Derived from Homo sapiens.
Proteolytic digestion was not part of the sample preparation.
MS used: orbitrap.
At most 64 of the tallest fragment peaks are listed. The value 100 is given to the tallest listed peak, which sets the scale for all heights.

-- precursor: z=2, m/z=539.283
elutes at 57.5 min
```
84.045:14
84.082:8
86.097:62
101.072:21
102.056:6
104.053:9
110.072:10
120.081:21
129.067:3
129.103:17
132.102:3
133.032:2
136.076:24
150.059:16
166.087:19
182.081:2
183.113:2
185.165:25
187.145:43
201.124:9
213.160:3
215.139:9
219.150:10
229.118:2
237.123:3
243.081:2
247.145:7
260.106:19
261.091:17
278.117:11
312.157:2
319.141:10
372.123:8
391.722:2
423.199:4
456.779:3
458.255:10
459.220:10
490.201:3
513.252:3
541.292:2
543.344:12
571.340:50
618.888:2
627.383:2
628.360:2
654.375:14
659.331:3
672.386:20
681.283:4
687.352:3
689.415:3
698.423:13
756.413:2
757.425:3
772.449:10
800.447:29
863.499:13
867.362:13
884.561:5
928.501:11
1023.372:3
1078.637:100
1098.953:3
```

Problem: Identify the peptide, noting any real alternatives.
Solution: GRMIITQQM (0.99)

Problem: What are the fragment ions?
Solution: 84.05: imm. Q-17 | 86.10: imm. L/I | 101.07: imm. Q | 104.05: imm. M | 150.06: y1 | 260.11: y2-18 | 261.09: y2-17 | 278.12: y2 | 391.72: b7-18^2+ | 458.26: b4 | 490.20: y4-17 | 543.34: a5 | 571.34: b5 | 654.38: b6-18 | 672.39: b6 | 772.45: a7 | 800.45: b7 | 928.50: b8

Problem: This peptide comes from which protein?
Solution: Phospholipid-transporting ATPase IF (ATP11B, Q9Y2G3), residues 222 to 230.

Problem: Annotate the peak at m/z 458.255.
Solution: m/z 458.255 is assigned as b4, that is, the first 4 residues (GRMI), charge 1+.